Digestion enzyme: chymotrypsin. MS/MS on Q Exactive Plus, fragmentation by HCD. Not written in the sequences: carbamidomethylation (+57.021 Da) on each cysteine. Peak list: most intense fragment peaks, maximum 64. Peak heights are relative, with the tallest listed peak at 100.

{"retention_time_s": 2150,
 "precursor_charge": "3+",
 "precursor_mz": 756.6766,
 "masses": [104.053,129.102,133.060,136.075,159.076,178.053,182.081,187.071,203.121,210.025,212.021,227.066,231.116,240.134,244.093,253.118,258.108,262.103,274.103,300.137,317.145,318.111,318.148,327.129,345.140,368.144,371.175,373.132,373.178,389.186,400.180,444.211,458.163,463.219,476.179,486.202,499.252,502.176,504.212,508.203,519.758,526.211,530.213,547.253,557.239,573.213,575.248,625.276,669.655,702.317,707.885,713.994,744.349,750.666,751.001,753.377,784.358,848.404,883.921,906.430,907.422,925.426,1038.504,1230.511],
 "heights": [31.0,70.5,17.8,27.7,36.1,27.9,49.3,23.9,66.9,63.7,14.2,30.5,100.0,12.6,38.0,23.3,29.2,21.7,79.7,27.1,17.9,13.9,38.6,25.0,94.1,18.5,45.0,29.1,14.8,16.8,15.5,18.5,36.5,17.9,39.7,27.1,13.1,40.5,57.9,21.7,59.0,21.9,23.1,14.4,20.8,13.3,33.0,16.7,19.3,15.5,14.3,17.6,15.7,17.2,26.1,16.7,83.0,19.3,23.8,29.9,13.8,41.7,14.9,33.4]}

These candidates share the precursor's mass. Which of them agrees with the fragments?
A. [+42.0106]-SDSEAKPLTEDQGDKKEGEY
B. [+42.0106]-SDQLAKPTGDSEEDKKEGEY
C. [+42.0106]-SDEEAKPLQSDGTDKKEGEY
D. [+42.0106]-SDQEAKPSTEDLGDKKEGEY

Choice D ([+42.0106]-SDQEAKPSTEDLGDKKEGEY). Matched b and y ions: 6 for A, 5 for B, 5 for C and 15 for D.

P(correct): 0.99
Assignments: imm. Y (136.075), y1 (182.081), b2-H2O (227.066), a3 (345.140), y3 (368.144), b3 (373.132), y8^2 (463.219), b4 (502.176), y9^2 (519.758), b5 (573.213), y5 (625.276), parent-H2O^3 (750.666), parent-NH3^3 (751.001), y6 (753.377), y14^2 (784.358), y15^2 (848.404), y16^2 (883.921), y8-H2O (907.422), y8 (925.426), y9 (1038.504), b11 (1230.511)